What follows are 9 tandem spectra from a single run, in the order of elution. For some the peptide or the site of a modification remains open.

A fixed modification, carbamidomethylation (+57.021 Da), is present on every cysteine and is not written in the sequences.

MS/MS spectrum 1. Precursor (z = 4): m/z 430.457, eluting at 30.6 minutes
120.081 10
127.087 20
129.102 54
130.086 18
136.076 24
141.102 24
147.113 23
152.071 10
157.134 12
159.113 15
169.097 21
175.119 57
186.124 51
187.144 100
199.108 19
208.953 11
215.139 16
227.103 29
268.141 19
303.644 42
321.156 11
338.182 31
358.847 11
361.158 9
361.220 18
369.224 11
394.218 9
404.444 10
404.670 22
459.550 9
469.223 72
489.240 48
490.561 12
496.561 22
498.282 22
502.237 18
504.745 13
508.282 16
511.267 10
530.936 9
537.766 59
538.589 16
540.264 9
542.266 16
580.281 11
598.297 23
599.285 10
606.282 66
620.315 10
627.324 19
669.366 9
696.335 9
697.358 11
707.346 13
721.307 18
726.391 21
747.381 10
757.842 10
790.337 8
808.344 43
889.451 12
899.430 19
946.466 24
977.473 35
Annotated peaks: 175.119 y1+, 338.182 y2+, 469.223 y3+, 606.282 y4+, 303.644 y4++, 721.307 y5+, 361.158 y5++, 808.344 y6+, 404.670 y6++, 459.550 y11+++, 502.237 y12+++, 498.282 b4+, 321.156 y2-NH3+, 790.337 y6-H2O+, 707.346 b6-NH3+, 186.124 a2+, 136.076 immonium Y
Proposed peptides: {"NVQRPESVSDHMYR at M+1": "90%"}
Molecular formula: C71H112N24O24S; Cleavages seen: 9 of 13; From protein: 5'-deoxynucleotidase HDDC2 (HDDC2, Q7Z4H3)
Another precursor seems to contribute: KPPEIAHGYVEHSVR (4+), giving 361.220 y3+, 627.324 y5+, 726.391 y6+, 889.451 y7+

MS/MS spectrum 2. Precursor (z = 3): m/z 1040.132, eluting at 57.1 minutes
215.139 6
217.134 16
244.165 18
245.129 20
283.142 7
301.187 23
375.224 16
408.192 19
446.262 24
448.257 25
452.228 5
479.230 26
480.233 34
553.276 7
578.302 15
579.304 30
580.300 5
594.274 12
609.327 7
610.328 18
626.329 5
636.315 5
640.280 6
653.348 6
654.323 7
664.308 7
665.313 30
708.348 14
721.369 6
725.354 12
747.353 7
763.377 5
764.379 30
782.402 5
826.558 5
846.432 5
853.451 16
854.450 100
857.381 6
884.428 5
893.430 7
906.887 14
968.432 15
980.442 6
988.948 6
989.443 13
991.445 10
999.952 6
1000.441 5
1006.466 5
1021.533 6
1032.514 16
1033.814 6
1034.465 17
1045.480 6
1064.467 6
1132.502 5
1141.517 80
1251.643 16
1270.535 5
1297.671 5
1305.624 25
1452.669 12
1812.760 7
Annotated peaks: 244.165 y2+, 301.187 y3+, 448.257 y4+, 579.304 y5+, 721.369 y7+, 884.428 y8+, 1141.517 y10+, 1812.760 y15+, 906.887 y15++, 1132.502 y19++, 215.139 b2+, 654.323 b7+, 725.354 b8+, 991.445 b10+, 1305.624 b13+, 988.948 b18++, 636.315 b7-H2O+, 980.442 b18-NH3++, 626.329 a7+, 452.228 int(HEGK), 989.443 b18++ isotope
Proposed peptides: {"TLTSGGHAEHEGKPYCNHPCYAAMFGPK at M+1": "90%"}
Molecular formula: C135H197N39O41S3; Cleavages seen: 13 of 27; From protein: Cysteine-rich protein 1 (CRIP1, P50238)

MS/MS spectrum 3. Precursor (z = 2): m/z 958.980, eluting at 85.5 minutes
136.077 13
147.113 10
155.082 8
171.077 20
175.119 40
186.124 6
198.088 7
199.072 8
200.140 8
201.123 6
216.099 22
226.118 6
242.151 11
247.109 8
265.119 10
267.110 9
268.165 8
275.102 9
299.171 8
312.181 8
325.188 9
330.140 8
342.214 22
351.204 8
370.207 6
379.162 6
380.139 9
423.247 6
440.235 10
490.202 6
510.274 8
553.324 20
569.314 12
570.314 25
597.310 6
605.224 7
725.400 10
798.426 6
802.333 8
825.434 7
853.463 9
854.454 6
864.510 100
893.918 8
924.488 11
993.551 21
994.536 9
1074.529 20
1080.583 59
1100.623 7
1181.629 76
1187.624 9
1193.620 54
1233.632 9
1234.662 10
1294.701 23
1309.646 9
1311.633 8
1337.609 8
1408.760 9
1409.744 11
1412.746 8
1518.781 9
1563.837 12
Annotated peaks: 175.119 y1+, 312.181 y2+, 440.235 y3+, 553.324 y4+, 864.510 y7+, 993.551 y8+, 1080.583 y9+, 1181.629 y10+, 1294.701 y11+, 1408.760 y12+, 275.102 b2-H2O+, 490.202 b4-H2O+, 605.224 b5-NH3+, 265.119 a2+, 198.088 int(SQ-H2O), 216.099 int(SQ), 242.151 int(LQ), 330.140 int(SQN), 379.162 int(YSQ), 136.077 immonium Y
Proposed peptides: {"EYSQNLTSEPTLLQHR at M+1": "90%"}
Molecular formula: C82H130N24O29; Cleavages seen: 10 of 15; From protein: Epidermal growth factor receptor kinase substrate 8-like protein 3 (EPS8L3, Q8TE67)

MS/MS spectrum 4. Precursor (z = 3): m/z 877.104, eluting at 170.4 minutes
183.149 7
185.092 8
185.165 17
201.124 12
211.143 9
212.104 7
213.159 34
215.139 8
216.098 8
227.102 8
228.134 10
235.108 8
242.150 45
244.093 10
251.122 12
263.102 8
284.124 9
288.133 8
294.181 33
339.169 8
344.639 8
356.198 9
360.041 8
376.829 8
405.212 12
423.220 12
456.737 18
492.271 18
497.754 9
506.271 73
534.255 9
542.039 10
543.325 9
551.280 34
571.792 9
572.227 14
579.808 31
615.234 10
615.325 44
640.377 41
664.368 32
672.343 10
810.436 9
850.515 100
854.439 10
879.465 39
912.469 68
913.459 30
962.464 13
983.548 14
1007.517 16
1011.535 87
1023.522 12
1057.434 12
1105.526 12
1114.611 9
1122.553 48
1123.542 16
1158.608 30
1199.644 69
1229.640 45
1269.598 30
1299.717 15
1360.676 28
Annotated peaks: 294.181 y2+, 423.220 y3+, 551.280 y4+, 664.368 y5+, 879.465 y7+, 1007.517 y8+, 1122.553 y9+, 1269.598 y10+, 356.198 b6++, 912.469 b8+, 456.737 b8++, 1011.535 b9+, 506.271 b9++, 1158.608 b10+, 579.808 b10++, 1229.640 b11+, 615.325 b11++, 1360.676 b12+, 405.212 y3-H2O+, 534.255 y4-NH3+, 1105.526 y9-NH3+, 497.754 b9-NH3++, 672.343 b12-NH3++, 216.098 int(QS), 227.102 int(PQ[Deamidated]), 235.108 int(FD-CO), 242.150 int(QI), 244.093 int(DQ), 263.102 int(FD)
Proposed peptides: {"RPQ[Deamidated]RATSNVFAMFDQSQIQEFK": "45%", "RPQRATSN[Deamidated]VFAMFDQSQIQEFK": "40%", "RPQR[Deamidated]ATSNVFAMFDQSQIQEFK": "10%", "R[Deamidated]PQRATSNVFAMFDQSQIQEFK": "5%"}
The peaks do not settle the modification site.

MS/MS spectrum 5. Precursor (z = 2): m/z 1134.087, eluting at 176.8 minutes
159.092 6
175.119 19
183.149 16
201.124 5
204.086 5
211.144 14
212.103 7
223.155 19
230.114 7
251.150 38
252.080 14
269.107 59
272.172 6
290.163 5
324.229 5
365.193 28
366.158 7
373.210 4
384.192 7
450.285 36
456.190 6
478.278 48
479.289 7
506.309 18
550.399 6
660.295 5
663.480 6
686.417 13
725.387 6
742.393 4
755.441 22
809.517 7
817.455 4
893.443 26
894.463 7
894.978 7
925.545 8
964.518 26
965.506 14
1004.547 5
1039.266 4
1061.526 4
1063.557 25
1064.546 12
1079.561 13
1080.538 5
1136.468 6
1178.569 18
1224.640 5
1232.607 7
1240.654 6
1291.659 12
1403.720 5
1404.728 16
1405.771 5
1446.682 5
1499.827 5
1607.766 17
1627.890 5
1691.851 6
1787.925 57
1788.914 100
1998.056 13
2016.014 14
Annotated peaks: 175.119 y1+, 506.309 y4+, 893.443 y9+, 1063.557 y11+, 1178.569 y12+, 1291.659 y13+, 1404.728 y14+, 1787.925 y18+, 894.463 y18++, 1998.056 y20+, 269.107 b2+, 366.158 b3+, 1788.914 y18+ isotope
Proposed peptides: {"MHPLPGTQLLDVAGGTGDIAFR at M+1": "90%"}
Molecular formula: C100H160N28O30S; Cleavages seen: 10 of 21; From protein: 2-methoxy-6-polyprenyl-1,4-benzoquinol methylase, mitochondrial (COQ5, Q5HYK3)

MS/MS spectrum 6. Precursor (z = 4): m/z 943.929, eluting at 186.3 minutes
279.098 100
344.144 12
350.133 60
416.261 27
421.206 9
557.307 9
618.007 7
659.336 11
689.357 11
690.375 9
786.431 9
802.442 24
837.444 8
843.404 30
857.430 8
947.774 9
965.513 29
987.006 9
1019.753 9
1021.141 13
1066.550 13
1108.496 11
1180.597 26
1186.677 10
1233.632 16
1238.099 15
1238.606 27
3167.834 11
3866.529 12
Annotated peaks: 416.261 y3+, 689.357 y6+, 802.442 y7+, 965.513 y8+, 1066.550 y9+, 1180.597 y10+, 659.336 y11++, 1238.099 y21++, 1108.496 y28+++, 279.098 b2+, 350.133 b3+, 1238.606 y21++ isotope
Proposed peptides: {"YDAVDMQDMNNPLSHYWISSSHNTYLTGDQLR at M+1": "85%", "anything else": "15%"}
Molecular formula: C163H239N45O55S2; Cleavages seen: 11 of 31; From protein: 1-phosphatidylinositol 4,5-bisphosphate phosphodiesterase gamma-2 (PLCG2, P16885)

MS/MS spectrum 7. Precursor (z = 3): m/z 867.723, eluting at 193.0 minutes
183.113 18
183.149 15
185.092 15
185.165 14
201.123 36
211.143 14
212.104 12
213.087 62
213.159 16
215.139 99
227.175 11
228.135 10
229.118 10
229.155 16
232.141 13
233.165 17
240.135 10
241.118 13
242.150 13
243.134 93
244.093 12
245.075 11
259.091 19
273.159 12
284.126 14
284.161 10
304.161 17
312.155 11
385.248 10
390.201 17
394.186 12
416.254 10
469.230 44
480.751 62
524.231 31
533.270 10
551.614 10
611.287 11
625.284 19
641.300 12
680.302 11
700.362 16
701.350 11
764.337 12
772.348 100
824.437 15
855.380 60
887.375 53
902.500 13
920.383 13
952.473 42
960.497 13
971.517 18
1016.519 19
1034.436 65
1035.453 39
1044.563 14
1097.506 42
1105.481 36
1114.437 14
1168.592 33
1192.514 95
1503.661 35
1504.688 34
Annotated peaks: 524.231 y4+, 625.284 y5+, 772.348 y6+, 887.375 y7+, 1034.436 y8+, 1105.481 y9+, 1192.514 y10+, 1503.661 y13+, 243.134 b2+, 390.201 b3+, 1097.506 b10+, 215.139 a2+, 185.092 int(PD-CO), 213.087 int(PD), 244.093 int(QD), 312.155 int(PDV), 394.186 int(AHGQ)
Proposed peptides: {"LEFAQDAHGQPDVSAFDFTSMMR at M+1": "90%"}
Molecular formula: C113H166N30O37S2; Cleavages seen: 10 of 22; From protein: [F-actin]-monooxygenase MICAL1 (MICAL1, Q8TDZ2)

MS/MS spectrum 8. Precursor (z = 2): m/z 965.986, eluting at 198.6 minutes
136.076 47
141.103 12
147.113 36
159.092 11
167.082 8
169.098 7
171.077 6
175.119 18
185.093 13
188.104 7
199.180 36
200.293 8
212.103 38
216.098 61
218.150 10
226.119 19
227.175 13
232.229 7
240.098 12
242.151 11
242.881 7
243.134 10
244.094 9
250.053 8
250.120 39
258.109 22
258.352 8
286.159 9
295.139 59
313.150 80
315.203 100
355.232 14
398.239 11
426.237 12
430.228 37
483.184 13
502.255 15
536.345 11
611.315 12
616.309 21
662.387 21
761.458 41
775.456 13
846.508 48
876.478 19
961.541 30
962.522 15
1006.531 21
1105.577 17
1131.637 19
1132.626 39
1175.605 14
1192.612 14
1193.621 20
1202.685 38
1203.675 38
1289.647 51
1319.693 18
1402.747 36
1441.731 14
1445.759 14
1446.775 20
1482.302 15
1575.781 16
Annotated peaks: 147.113 y1+, 218.150 y2+, 315.203 y3+, 430.228 y4+, 616.309 y5+, 876.478 y7+, 1175.605 y10+, 1289.647 y11+, 1402.747 y12+, 216.098 b2+, 313.150 b3+, 295.139 b3-H2O+, 188.104 a2+, 398.239 int(LNAV), 426.237 int(PSQL), 611.315 int(PSQLNA), 159.092 immonium W
Proposed peptides: {"TNPSQLNAVEFLWDPAK at M+1": "75%", "TNPSQ[Deamidated]LNAVEFLWDPAK": "15%"}
The 1 Da shift has two readings: isotope or deamidation.
From protein: Upstream-binding protein 1 (UBP1, Q9NZI7)

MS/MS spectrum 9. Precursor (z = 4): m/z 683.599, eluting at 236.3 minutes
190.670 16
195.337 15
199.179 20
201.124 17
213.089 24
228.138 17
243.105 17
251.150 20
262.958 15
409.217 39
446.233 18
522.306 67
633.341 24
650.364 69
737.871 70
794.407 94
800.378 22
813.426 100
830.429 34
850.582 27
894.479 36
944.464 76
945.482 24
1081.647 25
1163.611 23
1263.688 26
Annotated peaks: 409.217 y3+, 522.306 y4+, 650.364 y5+, 813.426 y6+, 944.464 y7+, 737.871 b13++, 794.407 b14++, 633.341 y5-NH3+, 213.089 int(PD), 251.150 int(HL)
Proposed peptides: {"GLDHLLDENRVPDLAQMYQLFSR at M+1": "90%"}
Molecular formula: C120H188N34O37S; Cleavages seen: 7 of 22; From protein: Cullin-4A (CUL4A, Q13619)

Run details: The biological source of the sample is Homo sapiens. The sample: material: colon mucosa biopsy; clinical group: rheumatoid arthritis, gastrointestinal healthy; method: label-free LC-MS/MS, Q Exactive Plus, positive DDA. Enzyme: trypsin. Fragmentation used: HCD.